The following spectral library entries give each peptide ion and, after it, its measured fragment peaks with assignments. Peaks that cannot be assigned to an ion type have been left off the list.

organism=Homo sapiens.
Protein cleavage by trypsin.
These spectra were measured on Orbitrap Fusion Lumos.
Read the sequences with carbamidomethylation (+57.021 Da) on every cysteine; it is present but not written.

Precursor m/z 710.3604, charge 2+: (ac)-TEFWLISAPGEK
129.102 / 2 y1-H2O
130.086 / 1 y1-NH3
144.065 / 4 b1
147.112 / 3 y1
155.081 / 2 internal PG
159.091 / 15 W immonium
249.123 / 3 internal EF-CO
255.097 / 61 b2-H2O
256.130 / 1 internal SAP
258.144 / 2 y2-H2O
272.175 / 5 internal WL-CO
273.108 / 12 b2
276.156 / 3 y2
277.118 / 2 internal EF
284.124 / 11 internal PGE
300.170 / 4 internal WL
306.160 / 6 internal FW-CO
333.177 / 7 y3
334.155 / 11 internal FW
355.161 / 3 internal APGE
392.182 / 15 a3
402.165 / 2 b3-H2O
412.220 / 6 y4-H2O
420.176 / 65 b3
430.229 / 100 y4
445.188 / 2 internal EFW-H2O
447.239 / 3 internal FWL
463.196 / 2 internal EFW
483.258 / 4 y5-H2O
501.267 / 29 y5
570.287 / 2 y6-H2O
578.261 / 6 a4
588.299 / 50 y6
606.256 / 42 b4
683.371 / 2 y7-H2O
701.382 / 53 y7
719.338 / 11 b5
796.453 / 2 y8-H2O
814.466 / 60 y8
1000.543 / 27 y9
1147.611 / 5 y10
Probability correct: 0.99

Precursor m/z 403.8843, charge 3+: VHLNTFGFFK
110.071 / 7 H immonium
120.080 / 100 F immonium
129.102 / 13 y1-H2O
130.086 / 8 y1-NH3
147.112 / 17 y1
177.102 / 9 internal FG-CO
205.097 / 4 internal FG
209.140 / 3 a2
221.129 / 1 y3++
223.155 / 1 internal HL-CO
237.134 / 23 b2
251.150 / 5 internal HL
276.170 / 2 y2-H2O
294.181 / 22 y2
350.218 / 12 b3
352.165 / 3 internal FGF
365.191 / 4 internal HLN
441.250 / 6 y3
464.259 / 7 b4
498.272 / 32 y4
537.315 / 2 a5
547.298 / 10 b5-H2O
565.309 / 8 b5
645.338 / 5 y5
Probability correct: 0.99